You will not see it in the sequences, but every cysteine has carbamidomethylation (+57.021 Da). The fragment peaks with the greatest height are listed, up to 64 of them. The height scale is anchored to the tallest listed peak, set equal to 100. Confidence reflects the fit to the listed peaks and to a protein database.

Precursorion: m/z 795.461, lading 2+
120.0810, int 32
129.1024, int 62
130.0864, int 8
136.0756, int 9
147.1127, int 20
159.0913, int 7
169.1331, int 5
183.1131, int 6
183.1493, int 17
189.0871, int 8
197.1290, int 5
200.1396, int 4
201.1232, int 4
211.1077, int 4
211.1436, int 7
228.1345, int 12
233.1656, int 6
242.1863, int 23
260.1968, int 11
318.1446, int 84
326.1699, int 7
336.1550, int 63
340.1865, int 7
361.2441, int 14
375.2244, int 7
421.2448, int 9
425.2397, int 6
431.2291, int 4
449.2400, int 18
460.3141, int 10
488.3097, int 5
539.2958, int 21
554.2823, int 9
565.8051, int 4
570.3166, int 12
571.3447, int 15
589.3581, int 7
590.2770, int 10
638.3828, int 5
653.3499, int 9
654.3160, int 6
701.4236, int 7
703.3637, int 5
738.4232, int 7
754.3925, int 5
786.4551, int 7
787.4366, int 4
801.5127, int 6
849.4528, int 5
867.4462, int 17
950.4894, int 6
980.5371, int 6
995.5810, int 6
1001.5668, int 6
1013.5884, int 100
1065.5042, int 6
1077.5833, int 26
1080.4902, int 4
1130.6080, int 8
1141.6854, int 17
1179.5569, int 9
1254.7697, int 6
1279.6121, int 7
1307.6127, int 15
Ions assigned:
y_1+ +K 147.1127
y_2+ +L 260.1968
y_3+ +T 361.2441
y_4+ +V 460.3141
y_5+ +E 589.3581
y_7+ +LV 801.5127
y_9+ +PD 1013.5884
y_10+ +K 1141.6854
y_10++ 571.3447
y_11+ +L 1254.7697
y_12++ +F 701.4236
b_2+ +ST 189.0871
b_3+ +F 336.1550
b_4+ +L 449.2400
b_9+ 1001.5668
b_10+ +E 1130.6080
b_10++ 565.8051
y_1-H2O+ 129.1024
y_1-NH3+ 130.0864
y_2-H2O+ 242.1863
y_9-H2O+ 995.5810
b_3-H2O+ 318.1446
b_4-H2O+ 431.2291
a_4+ 421.2448
p-H2O++ 786.4551
int. VT-H2O 183.1131
int. VT 201.1232
int. PDL 326.1699
int. PDLV 425.2397
int. PDLVE 554.2823
int. PDLVEV 653.3499
F immonium 120.0810
Suggested sequence: STFLKPDLVEVTLK (very strong)
Molecular formula: C74H124N16O22; Calculated mass: 1588.9076 Da; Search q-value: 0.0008; Protein: NADP-dependent oxidoreductase domain-containing protein (PSYICH_LOCUS1266, A0A9P0CCY1); Position in protein: 82-95; Neutral mass: 1588.907 Da; Termini: one end was not made by the enzyme; Order not shown by the fragments: S1-T2, P6-D7, L8-V9

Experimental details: The sample was taken from Psylliodes chrysocephalus. The sample: material: whole body, adult females (pool of 4). The digestion used trypsin. Fragmentation by HCD; spectra measured on Q Exactive.